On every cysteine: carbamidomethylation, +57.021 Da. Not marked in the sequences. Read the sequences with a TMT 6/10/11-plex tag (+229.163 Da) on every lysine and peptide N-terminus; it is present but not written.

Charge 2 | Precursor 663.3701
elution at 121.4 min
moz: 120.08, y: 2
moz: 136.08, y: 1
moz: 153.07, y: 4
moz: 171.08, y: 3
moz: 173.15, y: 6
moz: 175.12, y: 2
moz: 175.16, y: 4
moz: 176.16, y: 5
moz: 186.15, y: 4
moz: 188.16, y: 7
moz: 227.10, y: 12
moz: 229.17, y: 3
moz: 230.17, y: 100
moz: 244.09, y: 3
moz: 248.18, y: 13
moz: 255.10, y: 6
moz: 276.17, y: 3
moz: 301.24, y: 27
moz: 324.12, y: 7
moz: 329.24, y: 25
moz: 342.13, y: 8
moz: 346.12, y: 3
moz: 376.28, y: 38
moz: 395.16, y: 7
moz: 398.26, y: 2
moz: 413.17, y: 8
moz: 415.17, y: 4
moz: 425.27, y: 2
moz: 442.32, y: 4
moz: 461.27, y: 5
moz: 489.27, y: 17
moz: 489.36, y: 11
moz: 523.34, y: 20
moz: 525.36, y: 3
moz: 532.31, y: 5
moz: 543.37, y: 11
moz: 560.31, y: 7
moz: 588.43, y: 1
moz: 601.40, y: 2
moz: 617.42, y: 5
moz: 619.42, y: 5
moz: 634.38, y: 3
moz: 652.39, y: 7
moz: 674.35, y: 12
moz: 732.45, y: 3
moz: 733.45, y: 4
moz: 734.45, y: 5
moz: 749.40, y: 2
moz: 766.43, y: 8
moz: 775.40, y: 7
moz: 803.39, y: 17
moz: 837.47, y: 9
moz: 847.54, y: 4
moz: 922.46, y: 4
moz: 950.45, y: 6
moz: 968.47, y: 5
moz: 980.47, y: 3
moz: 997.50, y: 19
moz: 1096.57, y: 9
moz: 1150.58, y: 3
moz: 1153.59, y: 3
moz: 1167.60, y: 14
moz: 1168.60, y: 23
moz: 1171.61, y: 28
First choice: VCANEFK (high, 99%)
Modified residues: only the fixed ones | Chemical formula: C53[13C]8H98N12[15N]2O16S | Intensity explained: 57% | Bond coverage: 6 of 6 | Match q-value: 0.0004 | Protein match: General transcription factor 3C polypeptide 1 (GTF3C1, Q12789) | Location: 1362-1368 | Organism: Homo sapiens | Neutral mass: 1324.726 Da
Fragment assignments: 120.08 [Imm-F], 230.17 [intact tag], 301.24 [a1], 329.24 [b1], 346.12 [CAN internal], 376.28 [y1], 461.27 [a2], 489.27 [b2], 523.34 [y2], 532.31 [a3], 560.31 [b3], 634.38 [y3-H2O], 652.39 [y3], 674.35 [b4], 749.40 [y4-NH3], 766.43 [y4], 775.40 [a5], 803.39 [b5], 837.47 [y5], 922.46 [a6], 950.45 [b6], 980.47 [y6-NH3], 997.50 [y6]

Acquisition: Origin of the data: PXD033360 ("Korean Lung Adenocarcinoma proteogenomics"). Sample origin: Homo sapiens. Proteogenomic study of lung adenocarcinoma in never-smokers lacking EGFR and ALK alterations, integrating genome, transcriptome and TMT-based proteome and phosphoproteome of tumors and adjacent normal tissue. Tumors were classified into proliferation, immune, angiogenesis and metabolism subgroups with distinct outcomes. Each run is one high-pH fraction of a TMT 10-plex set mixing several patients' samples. Experimental condition: material: lung tissue; clinical group: never-smoker lung adenocarcinoma without EGFR or ALK alteration; extract: tryptic peptides, high-pH reversed-phase fraction, global proteome; fraction: 22. Digestion enzyme: trypsin. The instrument in this experiment was Q Exactive; ions were fragmented by HCD.